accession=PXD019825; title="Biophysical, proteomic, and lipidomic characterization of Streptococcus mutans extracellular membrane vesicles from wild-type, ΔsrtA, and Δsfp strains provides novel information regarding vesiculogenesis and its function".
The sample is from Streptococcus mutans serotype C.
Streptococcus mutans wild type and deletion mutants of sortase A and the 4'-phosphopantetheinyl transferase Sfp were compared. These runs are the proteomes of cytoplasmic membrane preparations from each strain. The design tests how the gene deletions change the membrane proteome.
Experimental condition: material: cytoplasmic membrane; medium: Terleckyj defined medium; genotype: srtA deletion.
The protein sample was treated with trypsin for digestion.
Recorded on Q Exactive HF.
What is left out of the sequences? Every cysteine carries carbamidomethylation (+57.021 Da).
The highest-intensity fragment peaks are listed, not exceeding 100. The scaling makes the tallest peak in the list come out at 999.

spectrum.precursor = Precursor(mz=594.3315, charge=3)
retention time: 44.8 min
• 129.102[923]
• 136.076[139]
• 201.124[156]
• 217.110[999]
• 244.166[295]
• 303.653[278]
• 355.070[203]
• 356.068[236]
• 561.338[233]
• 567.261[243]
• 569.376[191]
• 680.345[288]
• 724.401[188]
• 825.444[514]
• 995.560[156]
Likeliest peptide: KVEVSKDGLTYTATLR
Estimated probability: 90%
Calculated mass: 1779.9731 Da
Matched intensity: 24%
Bonds covered: 4 of 15
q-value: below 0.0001
Protein: Peptide ABC transporter substrate-binding protein (IGS65_006550, A0AAX1K1D8)
Taxon: Streptococcus mutans
Measured neutral mass: 1779.973 Da
Residues the ladder does not order: K1-D7, G8-L9, T12-R16
Ions assigned: {"136.076": "Imm-Y", "561.338": "y5", "724.401": "y6", "825.444": "y7", "995.560": "y9"}